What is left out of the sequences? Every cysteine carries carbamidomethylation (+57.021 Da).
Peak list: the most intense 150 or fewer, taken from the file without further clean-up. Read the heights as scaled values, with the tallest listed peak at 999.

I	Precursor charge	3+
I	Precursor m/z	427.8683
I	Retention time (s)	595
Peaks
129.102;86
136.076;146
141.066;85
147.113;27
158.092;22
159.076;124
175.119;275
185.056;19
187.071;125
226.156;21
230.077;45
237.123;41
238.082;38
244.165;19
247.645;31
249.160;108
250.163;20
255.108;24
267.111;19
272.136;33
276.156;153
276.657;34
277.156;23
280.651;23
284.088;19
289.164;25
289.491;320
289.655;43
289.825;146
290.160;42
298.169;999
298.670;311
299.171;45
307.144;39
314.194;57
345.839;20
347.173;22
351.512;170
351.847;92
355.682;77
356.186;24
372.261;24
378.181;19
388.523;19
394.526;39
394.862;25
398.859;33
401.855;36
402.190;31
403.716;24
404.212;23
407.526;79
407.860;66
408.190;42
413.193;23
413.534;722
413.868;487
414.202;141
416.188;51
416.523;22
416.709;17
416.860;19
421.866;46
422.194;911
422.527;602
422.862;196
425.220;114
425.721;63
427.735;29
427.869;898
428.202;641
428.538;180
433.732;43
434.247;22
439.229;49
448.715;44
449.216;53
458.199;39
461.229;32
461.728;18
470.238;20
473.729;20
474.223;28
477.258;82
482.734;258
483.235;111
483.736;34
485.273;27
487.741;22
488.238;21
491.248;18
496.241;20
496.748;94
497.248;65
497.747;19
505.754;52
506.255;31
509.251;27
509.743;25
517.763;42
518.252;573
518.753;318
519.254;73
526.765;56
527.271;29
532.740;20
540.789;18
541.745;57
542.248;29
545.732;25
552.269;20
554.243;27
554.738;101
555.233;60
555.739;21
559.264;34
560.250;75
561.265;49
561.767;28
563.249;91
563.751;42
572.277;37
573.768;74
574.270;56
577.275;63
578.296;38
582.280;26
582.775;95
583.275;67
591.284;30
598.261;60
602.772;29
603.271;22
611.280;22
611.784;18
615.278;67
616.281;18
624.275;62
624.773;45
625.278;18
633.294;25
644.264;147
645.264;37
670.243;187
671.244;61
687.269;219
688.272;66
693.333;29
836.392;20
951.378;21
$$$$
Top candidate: (carb)-GEADRDTYRR (more likely than not)
Precursor neutral mass: 1280.583 Da
Marked peaks: Y immonium (136.08) | y1-NH3 (158.09) | internal-AD-CO (159.08) | y1 (175.12) | internal-AD (187.07) | b2 (230.08) | y3++ (247.65) | internal-DR (272.14) | y4-H2O++ (289.16) | y4-NH3++ (289.66) | y4++ (298.17) | y4++ isotope (298.67) | y4++ 2nd isotope (299.17) | y2-NH3 (314.19) | y5-NH3++ (347.17) | y8+++ (351.51) | y8+++ isotope (351.85) | y5++ (355.68) | y5++ isotope (356.19) | y9+++ (394.53) | y9+++ isotope (394.86) | parent-H2O+++ (421.87) | parent-NH3+++ (422.19) | parent-NH3+++ isotope (422.53) | parent-NH3+++ 2nd isotope (422.86) | y6-NH3++ (425.22) | y6-NH3++ isotope (425.72) | parent+++ (427.87) | parent+++ isotope (428.20) | parent+++ 2nd isotope (428.54) | y6++ (433.73) | internal-ADRD (458.20) | y3-NH3 (477.26) | y7-NH3++ (482.73) | y7-NH3++ isotope (483.24) | y7-NH3++ 2nd isotope (483.74) | y7++ (491.25) | y8-H2O++ (517.76) | y8-NH3++ (518.25) | y8-NH3++ isotope (518.75) | y8-NH3++ 2nd isotope (519.25) | y8++ (526.77) | y8++ isotope (527.27) | b9-NH3++ (545.73) | b9++ (554.24) | y9-H2O++ (582.28) | y9-NH3++ (582.78) | y9-NH3++ isotope (583.28) | y9++ (591.28) | b6-NH3 (670.24) | b6-NH3 isotope (671.24) | b6 (687.27) | b6 isotope (688.27) | y5-NH3 (693.33) | b8 (951.38)

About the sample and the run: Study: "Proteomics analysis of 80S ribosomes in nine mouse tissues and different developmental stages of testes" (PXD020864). Organism(s): Mus musculus. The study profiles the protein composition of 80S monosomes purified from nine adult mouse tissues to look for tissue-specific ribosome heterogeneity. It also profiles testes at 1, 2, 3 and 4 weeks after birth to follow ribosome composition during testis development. Recorded for this sample: material: kidney; time: adult; extract: 80S ribosome (monosome) proteins. The peptides come from proteins digested with trypsin. Acquisition: HCD on Orbitrap Fusion Lumos.